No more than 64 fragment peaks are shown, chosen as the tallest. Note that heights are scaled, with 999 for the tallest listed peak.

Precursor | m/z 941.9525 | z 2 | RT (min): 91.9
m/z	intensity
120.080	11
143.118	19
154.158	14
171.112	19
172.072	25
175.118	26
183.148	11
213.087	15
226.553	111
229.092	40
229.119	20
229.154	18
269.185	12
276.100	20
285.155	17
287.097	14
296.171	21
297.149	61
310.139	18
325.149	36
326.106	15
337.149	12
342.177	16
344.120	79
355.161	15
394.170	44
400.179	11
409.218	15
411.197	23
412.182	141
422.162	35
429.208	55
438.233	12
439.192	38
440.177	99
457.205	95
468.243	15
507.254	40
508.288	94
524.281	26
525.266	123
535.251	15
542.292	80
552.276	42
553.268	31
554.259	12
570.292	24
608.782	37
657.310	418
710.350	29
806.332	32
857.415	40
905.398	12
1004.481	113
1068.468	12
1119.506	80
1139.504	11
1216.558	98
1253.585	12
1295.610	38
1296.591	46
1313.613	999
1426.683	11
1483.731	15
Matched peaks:
ion	m/z
y1 +R	175.118
y3 +YA	409.218
y4 +V	508.288
y6 +SD	710.350
y7 +F	857.415
y8 +F	1004.481
y9 +D	1119.506
y10 +P	1216.558
y10++	608.782
y11 +P	1313.613
y11++	657.310
y12 +I	1426.683
y13 +G	1483.731
b2 +LD	229.119
b4 +GN	400.179
b5 +G	457.205
b6 +I	570.292
y11-H2O	1295.610
y11-NH3	1296.591
b5-H2O	439.192
b5-NH3	440.177
b6-H2O	552.276
b6-NH3	553.268
a5	429.208
a6	542.292
internal GI-CO	143.118
internal GI	171.112
internal GN	172.072
internal PD	213.087
internal GNG	229.092
internal NGI	285.155
internal DGN	287.097
internal PPD	310.139
internal GNGI	342.177
internal DGNG	344.120
immonium F	120.080
Ranking:
#1 LDGNGIPPDFFSDVYAR [high]
PTMs: none
Formula: C86H123N21O27
Calculated monoisotopic mass: 1881.8897 Da
Share of listed intensity explained: 76%
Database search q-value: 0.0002
Measured neutral mass: 1881.890 Da
Order not shown by the fragments: L1-D2, G3-N4, S12-D13, Y15-A16

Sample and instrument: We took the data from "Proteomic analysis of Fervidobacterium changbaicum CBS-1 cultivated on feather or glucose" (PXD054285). The sample comes from Fervidobacterium changbaicum. Sample conditions: strain: CBS-1; genome: CP026721. Protein digestion was performed with trypsin. The mass spectrometer was Orbitrap Exploris 480.